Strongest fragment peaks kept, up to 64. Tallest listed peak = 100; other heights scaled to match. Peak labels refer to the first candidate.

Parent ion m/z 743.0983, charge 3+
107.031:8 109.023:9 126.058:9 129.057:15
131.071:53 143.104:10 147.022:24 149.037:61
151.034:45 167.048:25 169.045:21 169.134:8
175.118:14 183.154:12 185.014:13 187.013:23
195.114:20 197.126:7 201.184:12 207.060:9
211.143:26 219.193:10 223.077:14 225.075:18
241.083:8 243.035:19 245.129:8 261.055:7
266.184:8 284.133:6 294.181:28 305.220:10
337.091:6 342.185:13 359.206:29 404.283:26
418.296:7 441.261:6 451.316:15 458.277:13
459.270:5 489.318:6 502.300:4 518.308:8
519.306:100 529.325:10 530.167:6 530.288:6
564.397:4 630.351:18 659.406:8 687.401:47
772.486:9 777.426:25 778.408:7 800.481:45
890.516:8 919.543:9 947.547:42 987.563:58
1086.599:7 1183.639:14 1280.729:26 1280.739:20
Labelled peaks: y1 (175.118), y3 (359.206), y4 (458.277), y6 (630.351), y7 (777.426), y8 (890.516), y9 (987.563), y12 (1280.739), b1 (404.283), b2 (519.306), b4 (687.401), b5 (800.481), b6 (947.547), y2-17 (245.129), a4 (659.406), a5 (772.486), internal PPV (294.181)
Call: [+304.2054]-VDPALFPPVPLFTAVPSR [very high, 99%]
Formula: C100[13C]7H167N24[15N]O26
Theoretical neutral mass: 2226.2719 Da
Bond coverage: 12 of 17
Order taken from the database: P3-A4, P7-V9, T13-A14, P16-S17

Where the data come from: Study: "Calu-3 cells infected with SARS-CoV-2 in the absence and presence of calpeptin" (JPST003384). Species: Homo sapiens. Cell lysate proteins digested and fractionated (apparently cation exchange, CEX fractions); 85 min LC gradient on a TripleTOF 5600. Experimental condition: strain: Calu-3; material: cells. Proteins were subjected to digestion with trypsin. Acquired on TripleTOF 5600.